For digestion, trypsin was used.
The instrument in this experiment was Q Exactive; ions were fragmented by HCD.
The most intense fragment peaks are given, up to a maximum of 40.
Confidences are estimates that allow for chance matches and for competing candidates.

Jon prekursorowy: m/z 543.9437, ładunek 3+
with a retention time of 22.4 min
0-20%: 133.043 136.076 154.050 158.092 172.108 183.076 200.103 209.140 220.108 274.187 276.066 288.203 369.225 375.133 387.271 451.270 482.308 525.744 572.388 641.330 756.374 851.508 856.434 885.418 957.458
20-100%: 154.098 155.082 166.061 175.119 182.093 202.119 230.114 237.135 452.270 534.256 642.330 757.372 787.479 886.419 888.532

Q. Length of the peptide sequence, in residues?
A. It has 13 residues.

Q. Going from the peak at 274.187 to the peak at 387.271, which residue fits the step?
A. The two peaks differ by 113.084; this matches leucine or isoleucine (L/I), residue mass 113.084.

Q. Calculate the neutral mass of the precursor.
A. Result 1628.809 Da; calc: (m/z − 1.00728) × 3.

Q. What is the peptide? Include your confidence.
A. VHVDC[+57.0215]MTSQK[+57.0215]LVR (prob. 0.90)

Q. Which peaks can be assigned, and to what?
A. 175.119 [y1], 274.187 [y2], 387.271 [y3], 572.388 [y4], 787.479 [y6], 888.532 [y7], 237.135 [b2], 158.092 [y1-17], 757.372 [y12-17(2+)], 209.140 [a2], 375.133 [VDC[+57.0215] internal], 133.043 [Imm-C(cam)]

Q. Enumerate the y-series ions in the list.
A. y1, y2, y3, y4, y6 and y7.

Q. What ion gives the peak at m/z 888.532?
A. The identity of the m/z 888.532 peak is y7: the last 7 residues (TSQKLVR), charge 1+.